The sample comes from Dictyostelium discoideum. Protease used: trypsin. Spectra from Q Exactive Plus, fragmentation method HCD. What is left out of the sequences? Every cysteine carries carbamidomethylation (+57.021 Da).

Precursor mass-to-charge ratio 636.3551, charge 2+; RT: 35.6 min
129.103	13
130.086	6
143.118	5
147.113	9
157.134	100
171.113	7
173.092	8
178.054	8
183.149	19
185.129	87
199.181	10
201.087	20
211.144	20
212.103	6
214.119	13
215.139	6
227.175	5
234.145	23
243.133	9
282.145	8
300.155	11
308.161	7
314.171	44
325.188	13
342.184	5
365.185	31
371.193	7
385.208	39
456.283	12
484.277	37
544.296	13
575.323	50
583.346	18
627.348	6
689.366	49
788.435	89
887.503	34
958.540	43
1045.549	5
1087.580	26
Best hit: ALEAVVNPIMSK (0.99)
Formula: C56H98N14O17S
Calculated monoisotopic mass: 1270.6955 Da
Precursor error: +0.1 ppm
Explained intensity: 95%
Bonds covered: 9 of 11
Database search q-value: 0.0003
Precursor neutral mass: 1270.696 Da
Order taken from the database: A1-L2, P8-I9
Fragment assignments:
y1 147.113
y2 234.145
y3 365.185
y5 575.323
y6 689.366
y7 788.435
y8 887.503
y9 958.540
y10 1087.580
y10^2 544.296
b2 185.129
b3 314.171
b4 385.208
b5 484.277
b6 583.346
y1-H2O 129.103
y1-NH3 130.086
a2 157.134
a5 456.283
parent-H2O^2 627.348
internal AV-CO 143.118
internal AV 171.113
internal EA-CO 173.092
internal PI-CO 183.149
internal EA 201.087
internal PI 211.144
internal NP 212.103
internal VN 214.119
internal LE-CO 215.139
internal LE 243.133
internal EAV-H2O 282.145
internal EAV 300.155
internal NPI 325.188
internal PIM 342.184